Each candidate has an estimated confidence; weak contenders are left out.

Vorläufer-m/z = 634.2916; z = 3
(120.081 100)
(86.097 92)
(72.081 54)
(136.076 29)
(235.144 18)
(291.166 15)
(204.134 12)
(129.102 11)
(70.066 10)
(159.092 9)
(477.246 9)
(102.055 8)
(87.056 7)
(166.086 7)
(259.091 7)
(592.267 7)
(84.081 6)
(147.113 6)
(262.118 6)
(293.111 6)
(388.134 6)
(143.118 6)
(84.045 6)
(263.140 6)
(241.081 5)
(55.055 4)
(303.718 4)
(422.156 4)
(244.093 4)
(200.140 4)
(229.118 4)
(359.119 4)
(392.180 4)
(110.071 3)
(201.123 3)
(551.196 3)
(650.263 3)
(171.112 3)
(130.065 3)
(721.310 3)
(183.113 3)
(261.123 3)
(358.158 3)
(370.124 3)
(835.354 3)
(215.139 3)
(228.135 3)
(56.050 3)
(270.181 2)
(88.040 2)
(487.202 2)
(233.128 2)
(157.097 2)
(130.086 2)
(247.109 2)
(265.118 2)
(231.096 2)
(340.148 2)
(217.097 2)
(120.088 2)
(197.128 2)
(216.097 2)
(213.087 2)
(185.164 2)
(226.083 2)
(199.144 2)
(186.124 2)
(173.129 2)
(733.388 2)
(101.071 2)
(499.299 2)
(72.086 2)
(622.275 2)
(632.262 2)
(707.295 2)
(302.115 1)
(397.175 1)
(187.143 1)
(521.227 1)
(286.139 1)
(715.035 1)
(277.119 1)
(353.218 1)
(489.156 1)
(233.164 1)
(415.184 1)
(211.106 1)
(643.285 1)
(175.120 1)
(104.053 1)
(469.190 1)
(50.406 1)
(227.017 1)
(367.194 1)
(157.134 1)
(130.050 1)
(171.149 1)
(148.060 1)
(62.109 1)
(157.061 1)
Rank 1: VYEEEVGLFNEDWSGK
ID confidence: 99%
Monoisotopic mass: 1899.8527 Da
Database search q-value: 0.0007
Taxon: Fructobacillus tropaeoli
Measured neutral mass: 1899.853 Da
Peptide ends: one end was not made by the enzyme
Residues the ladder does not order: V1-Y2, V6-F9
Peak assignments:
mz,ion
147.113,y1+
204.134,y2+
291.166,y3+
477.246,y4+
592.267,y5+
721.310,y6+
835.354,y7+
263.140,b2+
392.180,b3+
521.227,b4+
650.263,b5+
129.102,y1-H2O+
130.086,y1-NH3+
186.124,y2-H2O+
632.262,b5-H2O+
235.144,a2+
622.275,a5+
143.118,int(GL-CO)
157.097,int(VG)
171.112,int(GL)
201.123,int(EV-CO)
211.106,int(EV-H2O)
216.097,int(NE-CO)
226.083,int(NE-H2O)
229.118,int(EV)
231.096,int(EE-CO)
241.081,int(EE-H2O)
244.093,int(NE)
259.091,int(EE)
262.118,int(FN)
265.118,int(YE-CO)
270.181,int(VGL)
286.139,int(EVG)
293.111,int(YE)
302.115,int(DW)
340.148,int(EEV-H2O)
358.158,int(EEV)
359.119,int(NED)
370.124,int(EEE-H2O)
388.134,int(EEE)
415.184,int(EEVG)
422.156,int(YEE)
487.202,int(EEEV)
551.196,int(YEEE)
72.081,imm V
84.045,imm E-H2O
84.081,imm K-NH3
86.097,imm L/I
87.056,imm N
88.040,imm D
102.055,imm E
120.081,imm F
136.076,imm Y
159.092,imm W

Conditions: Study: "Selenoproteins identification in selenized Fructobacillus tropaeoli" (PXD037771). Organism: Fructobacillus tropaeoli. Cell-free extract separated by SEC (Superdex 200) with ICP-MS detection of Se; main peak collected, reduced (DTT), alkylated (iodoacetamide), trypsin digested on filter; nanoLC C18 90 min gradient, Q Exactive HF MS/MS. Protease for the digest: trypsin. Mass spectrometer Q Exactive HF, fragmentation HCD.